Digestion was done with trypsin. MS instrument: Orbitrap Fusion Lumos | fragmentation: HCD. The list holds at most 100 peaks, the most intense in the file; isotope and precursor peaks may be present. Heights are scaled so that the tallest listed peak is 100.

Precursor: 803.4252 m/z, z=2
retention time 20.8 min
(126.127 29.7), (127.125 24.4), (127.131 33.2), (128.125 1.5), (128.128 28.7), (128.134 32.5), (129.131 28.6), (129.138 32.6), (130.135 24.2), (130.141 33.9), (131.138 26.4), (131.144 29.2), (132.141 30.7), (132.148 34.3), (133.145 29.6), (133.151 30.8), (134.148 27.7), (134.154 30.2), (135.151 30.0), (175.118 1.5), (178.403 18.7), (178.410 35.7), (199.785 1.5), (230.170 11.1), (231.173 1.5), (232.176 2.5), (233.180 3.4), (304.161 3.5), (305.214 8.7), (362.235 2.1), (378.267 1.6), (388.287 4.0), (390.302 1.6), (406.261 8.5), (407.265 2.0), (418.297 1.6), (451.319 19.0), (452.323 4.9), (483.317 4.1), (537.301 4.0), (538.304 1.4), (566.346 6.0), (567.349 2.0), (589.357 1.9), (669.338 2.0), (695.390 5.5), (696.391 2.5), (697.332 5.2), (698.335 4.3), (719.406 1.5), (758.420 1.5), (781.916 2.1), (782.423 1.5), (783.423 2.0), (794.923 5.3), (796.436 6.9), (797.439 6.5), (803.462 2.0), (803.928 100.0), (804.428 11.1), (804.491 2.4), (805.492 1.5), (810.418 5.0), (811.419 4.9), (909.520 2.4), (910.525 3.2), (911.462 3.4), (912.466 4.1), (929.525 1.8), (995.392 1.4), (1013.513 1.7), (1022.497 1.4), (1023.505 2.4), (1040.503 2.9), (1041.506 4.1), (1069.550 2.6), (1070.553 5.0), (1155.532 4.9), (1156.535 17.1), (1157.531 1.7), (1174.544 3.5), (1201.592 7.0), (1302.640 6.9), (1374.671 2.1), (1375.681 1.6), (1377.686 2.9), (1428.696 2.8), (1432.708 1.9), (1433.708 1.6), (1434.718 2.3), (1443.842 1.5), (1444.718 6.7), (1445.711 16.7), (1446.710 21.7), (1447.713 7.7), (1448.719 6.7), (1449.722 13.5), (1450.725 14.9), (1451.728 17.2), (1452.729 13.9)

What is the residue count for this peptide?
The peptide has 8 residues.

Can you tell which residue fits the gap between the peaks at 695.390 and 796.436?
A gap of 101.046 fits threonine (T), residue mass 101.048.

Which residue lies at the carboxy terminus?
Lysine, i.e. K.

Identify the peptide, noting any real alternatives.
(tmtpro)-TMC(cam)LTEDK(tmtpro)
Probability correct: 0.99
Next best: none

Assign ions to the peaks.
m/z 451.319: y1+
m/z 566.346: y2+
m/z 695.390: y3+
m/z 796.436: y4+
m/z 909.520: y5+
m/z 1069.550: y6+
m/z 406.261: b1+
m/z 537.301: b2+
m/z 697.332: b3+
m/z 810.418: b4+
m/z 911.462: b5+
m/z 1040.503: b6+
m/z 1155.532: b7+
m/z 1022.497: b6-H2O+
m/z 378.267: a1+
m/z 669.338: a3+
m/z 782.423: a4+
m/z 305.214: cleaved tag
m/z 126.127: reporter
m/z 127.125: reporter
m/z 127.131: reporter
m/z 128.125: reporter
m/z 128.128: reporter
m/z 128.134: reporter
m/z 129.131: reporter
m/z 129.138: reporter
m/z 130.135: reporter
m/z 130.141: reporter
m/z 131.138: reporter
m/z 131.144: reporter
m/z 132.141: reporter
m/z 132.148: reporter
m/z 133.145: reporter
m/z 133.151: reporter
m/z 134.148: reporter
m/z 134.154: reporter
m/z 135.151: reporter
m/z 407.265: b1+ iso1
m/z 452.323: y1+ iso1
m/z 538.304: b2+ iso1
m/z 567.349: y2+ iso1
m/z 696.391: y3+ iso1
m/z 698.335: b3+ iso1
m/z 797.439: y4+ iso1
m/z 811.419: b4+ iso1

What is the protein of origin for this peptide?
Zinc finger C3HC-type protein 1 (ZC3HC1, Q86WB0), residues 206 to 213.

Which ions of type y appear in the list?
y1, y2, y3, y4, y5 and y6.

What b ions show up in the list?
b1, b2, b3, b4, b5, b6 and b7.